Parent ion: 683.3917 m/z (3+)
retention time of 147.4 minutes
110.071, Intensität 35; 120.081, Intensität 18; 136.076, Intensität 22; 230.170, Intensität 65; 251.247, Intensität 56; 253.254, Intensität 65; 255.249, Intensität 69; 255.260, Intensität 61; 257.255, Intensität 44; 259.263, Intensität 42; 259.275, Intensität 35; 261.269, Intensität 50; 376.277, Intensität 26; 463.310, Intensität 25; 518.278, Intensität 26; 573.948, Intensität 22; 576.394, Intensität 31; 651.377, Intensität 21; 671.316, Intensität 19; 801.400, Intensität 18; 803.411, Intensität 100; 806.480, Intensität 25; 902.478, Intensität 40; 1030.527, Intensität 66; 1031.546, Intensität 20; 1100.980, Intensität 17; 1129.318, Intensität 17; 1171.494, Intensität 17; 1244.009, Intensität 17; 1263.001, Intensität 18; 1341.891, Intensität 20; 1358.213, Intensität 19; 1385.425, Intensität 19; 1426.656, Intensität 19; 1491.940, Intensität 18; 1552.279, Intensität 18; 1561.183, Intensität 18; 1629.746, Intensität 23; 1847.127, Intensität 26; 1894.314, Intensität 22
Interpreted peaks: 376.277 [y(1) +K[+229.1629]]; 463.310 [y(2) +S]; 576.394 [y(3) +L]; 806.480 [y(5) +TE]; 518.278 [b(3) +[+229.1629]-SNS]; 803.411 [b(6) +LDG]; 902.478 [b(7) +V]; 230.170 [tag ion]
Top hit: [+229.1629]-SNSLDGVQIVTELSK[+229.1629] (confident)
Modifications: a TMT 6/10/11-plex tag on the N-terminus and a TMT 6/10/11-plex tag on K15
Chemical formula: C83[13C]8H156N20[15N]2O30
Theoretical neutral mass: 2047.1567 Da
Bonds covered: 7 of 14
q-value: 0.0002
Protein's organism: Mytilus galloprovincialis
Measured neutral mass: 2047.153 Da

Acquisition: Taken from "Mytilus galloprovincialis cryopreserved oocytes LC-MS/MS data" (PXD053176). The sample was prepared from Mytilus galloprovincialis. The digestion used trypsin. Data were collected on LTQ Orbitrap Elite.